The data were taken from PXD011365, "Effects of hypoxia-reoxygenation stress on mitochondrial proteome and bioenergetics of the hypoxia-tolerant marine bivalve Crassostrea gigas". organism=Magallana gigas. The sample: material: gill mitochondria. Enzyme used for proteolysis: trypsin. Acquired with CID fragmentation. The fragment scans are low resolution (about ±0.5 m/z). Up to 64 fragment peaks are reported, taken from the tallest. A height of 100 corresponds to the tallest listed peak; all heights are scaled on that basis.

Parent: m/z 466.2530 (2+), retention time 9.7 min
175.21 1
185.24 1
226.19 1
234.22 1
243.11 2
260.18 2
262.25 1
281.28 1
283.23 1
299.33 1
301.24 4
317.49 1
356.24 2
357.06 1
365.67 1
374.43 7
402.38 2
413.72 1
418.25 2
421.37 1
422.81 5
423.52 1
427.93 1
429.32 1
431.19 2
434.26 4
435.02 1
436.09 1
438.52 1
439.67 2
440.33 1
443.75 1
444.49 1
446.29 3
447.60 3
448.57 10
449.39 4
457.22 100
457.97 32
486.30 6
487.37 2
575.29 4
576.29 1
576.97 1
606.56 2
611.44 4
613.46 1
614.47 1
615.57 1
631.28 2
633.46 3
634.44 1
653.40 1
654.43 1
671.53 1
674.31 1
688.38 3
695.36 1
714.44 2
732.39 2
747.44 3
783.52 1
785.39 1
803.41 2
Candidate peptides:
#1 SPNFGKPGK	99%
Modifications: none
Chemical formula: C42H66N12O12
Mass error: -0.9 ppm
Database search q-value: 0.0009
Precursor neutral mass: 930.491 Da
Order not shown by the fragments: G5-K6, P7-K9
Fragment assignments:
301.24: y3
374.43: y7++
422.81: y8++
446.29: b4
457.22: parent-H2O++
633.46: y6
634.44: y6 13C
747.44: y7